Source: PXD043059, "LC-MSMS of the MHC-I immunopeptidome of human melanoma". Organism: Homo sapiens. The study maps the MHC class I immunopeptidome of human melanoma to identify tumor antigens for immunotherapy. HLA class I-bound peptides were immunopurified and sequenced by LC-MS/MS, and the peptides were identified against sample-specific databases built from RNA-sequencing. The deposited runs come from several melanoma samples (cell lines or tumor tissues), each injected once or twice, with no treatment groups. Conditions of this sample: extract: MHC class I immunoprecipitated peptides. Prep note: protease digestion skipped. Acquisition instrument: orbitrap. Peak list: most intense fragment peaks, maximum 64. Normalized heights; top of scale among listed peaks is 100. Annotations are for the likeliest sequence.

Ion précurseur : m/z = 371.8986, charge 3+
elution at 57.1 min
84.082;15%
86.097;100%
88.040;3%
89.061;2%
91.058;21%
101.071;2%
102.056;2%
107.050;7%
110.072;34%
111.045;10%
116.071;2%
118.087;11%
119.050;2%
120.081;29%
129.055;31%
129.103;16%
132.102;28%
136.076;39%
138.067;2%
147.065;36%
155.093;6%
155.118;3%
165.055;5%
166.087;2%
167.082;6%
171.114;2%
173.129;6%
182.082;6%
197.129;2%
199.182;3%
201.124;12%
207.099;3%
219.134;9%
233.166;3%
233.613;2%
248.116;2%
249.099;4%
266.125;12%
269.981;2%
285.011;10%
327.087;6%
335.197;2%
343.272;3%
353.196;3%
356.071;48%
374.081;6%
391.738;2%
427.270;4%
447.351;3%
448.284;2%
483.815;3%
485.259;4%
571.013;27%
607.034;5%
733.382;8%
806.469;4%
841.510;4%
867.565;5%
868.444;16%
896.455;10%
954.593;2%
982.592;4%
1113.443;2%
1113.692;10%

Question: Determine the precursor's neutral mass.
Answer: The expression (m/z − 1.00728) × 3 evaluates to 1112.674 Da.

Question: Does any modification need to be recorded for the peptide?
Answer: No, nothing to report.

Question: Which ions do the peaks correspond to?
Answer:
- 132.10: y1
- 219.13: y2
- 266.13: b2
- 207.10: b3++
- 335.20: b5++
- 391.74: b6++
- 448.28: b7++
- 982.59: b8
- 201.12: y2-H2O
- 248.12: b2-H2O
- 249.10: b2-NH3
- 954.59: a8
- 84.08: immonium K-NH3
- 86.10: immonium L/I
- 101.07: immonium Q
- 110.07: immonium H
- 120.08: immonium F

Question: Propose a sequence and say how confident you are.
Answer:
  HQFKKLLSL | 99%

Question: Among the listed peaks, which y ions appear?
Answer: y1 and y2.

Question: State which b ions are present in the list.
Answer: b2, b3, b5, b6, b7 and b8.

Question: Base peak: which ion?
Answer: Assignment for m/z 86.097: immonium L/I, i.e. the immonium ion of leucine or isoleucine.

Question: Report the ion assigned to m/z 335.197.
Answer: That's b5++ at m/z 335.197, in other words the first 5 residues (HQFKK), charge 2+.